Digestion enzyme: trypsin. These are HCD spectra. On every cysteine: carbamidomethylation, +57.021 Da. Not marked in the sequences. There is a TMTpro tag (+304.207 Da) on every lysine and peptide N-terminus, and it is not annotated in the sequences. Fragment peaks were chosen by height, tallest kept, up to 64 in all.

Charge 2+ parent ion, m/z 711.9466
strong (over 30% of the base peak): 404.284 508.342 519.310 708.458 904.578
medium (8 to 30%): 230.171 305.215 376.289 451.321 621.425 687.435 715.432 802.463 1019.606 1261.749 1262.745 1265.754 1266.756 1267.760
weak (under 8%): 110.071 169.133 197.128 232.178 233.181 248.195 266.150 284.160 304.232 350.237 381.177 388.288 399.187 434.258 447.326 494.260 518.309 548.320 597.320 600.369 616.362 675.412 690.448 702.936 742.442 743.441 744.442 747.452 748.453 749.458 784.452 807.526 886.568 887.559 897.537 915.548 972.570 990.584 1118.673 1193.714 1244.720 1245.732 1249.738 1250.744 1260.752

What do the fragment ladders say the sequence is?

For the precursor at m/z 711.9466 in charge state 2+, the neutral mass is 1421.879 Da.

For the y series, read from the C-terminus and start from water plus a proton (19.018):
y1 451.321: +432.303 = K(+304.21)
y2 508.342: +57.021 = G
y3 621.425: +113.083 = L/I
y4 708.458: +87.033 = S
y5 807.526: +99.068 = V
y6 904.578: +97.052 = P
y7 1019.606: +115.028 = D
What remains between the final y ion and the whole peptide (MH+)? 403.28 = V with the terminal +304.21

b series, read from the N-terminus, beginning at a proton (1.007):
b1 404.284: +403.277 = V with the terminal +304.21
b2 519.310: +115.026 = D
b3 616.362: +97.052 = P
b4 715.432: +99.070 = V
b5 802.463: +87.031 = S
b6 915.548: +113.085 = L/I
b7 972.570: +57.022 = G
How far from the last b ion to MH+ minus water? 432.31 = K(+304.21)

Spectrum assigned to VDPVSLGK (calc. 1421.874 Da). The steps do not tell L from I, so the letters chosen there are not shown by the ladders.

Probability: 99%
Fragment matches: 451.32: y1, 508.34: y2, 621.43: y3, 708.46: y4, 807.53: y5, 904.58: y6, 1019.61: y7, 404.28: b1, 519.31: b2, 616.36: b3, 715.43: b4, 802.46: b5, 915.55: b6, 972.57: b7, 690.45: y4-H2O, 886.57: y6-H2O, 887.56: y6-NH3, 784.45: b5-H2O, 897.54: b6-H2O, 376.29: a1, 687.44: a4, 702.94: precursor-H2O++, 169.13: internal PV-CO, 197.13: internal PV, 266.15: internal PVS-H2O, 284.16: internal PVS, 399.19: internal DPVS, 305.22: whole tag